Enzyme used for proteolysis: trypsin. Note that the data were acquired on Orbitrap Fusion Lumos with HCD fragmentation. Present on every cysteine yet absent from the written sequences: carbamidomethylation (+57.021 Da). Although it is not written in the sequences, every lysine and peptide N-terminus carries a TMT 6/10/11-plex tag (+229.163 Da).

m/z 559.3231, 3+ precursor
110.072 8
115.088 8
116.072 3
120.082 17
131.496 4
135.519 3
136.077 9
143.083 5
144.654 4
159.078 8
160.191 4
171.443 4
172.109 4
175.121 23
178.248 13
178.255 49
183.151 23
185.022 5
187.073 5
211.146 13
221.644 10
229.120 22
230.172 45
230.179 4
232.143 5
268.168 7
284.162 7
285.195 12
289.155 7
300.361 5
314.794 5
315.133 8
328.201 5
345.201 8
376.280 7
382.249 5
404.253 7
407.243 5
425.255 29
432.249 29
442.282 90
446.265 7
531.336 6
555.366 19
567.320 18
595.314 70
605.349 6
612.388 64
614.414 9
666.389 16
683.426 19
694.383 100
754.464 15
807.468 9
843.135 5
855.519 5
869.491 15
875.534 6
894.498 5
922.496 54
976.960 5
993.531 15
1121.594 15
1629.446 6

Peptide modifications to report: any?
Yes, the peptide is modified: oxidation on W1.

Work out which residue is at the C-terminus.
The residue is arginine (R).

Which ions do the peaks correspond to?
y1 175.121
y2 232.143
y4 442.282
y4 2+ 221.644
y5 555.366
y6 612.388
y7 683.426
y8 754.464
y9 869.491
b1 432.249
b2 595.314
b3 694.383
b4 807.468
b5 922.496
b6 993.531
b8 1121.594
y3-NH3 328.201
y4-NH3 425.255
a1 404.253
a2 567.320
a3 666.389
a5 894.498
int(AA-CO) 115.088
int(AA) 143.083
int(DA-CO) 159.078
int(LP-CO) 183.151
int(DA) 187.073
int(LP) 211.146
int(ID) 229.120
int(GLP) 268.168
int(DAAG) 315.133
immonium Y 136.077
tag ion 230.172

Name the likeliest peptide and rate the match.
- W(+15.99)YVIDAAGLPLGR: 90%

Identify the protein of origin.
Large ribosomal subunit protein uL13 (rplM, B8FW04), residues 15 to 27.

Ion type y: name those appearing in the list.
y1, y2, y4, y5, y6, y7, y8 and y9.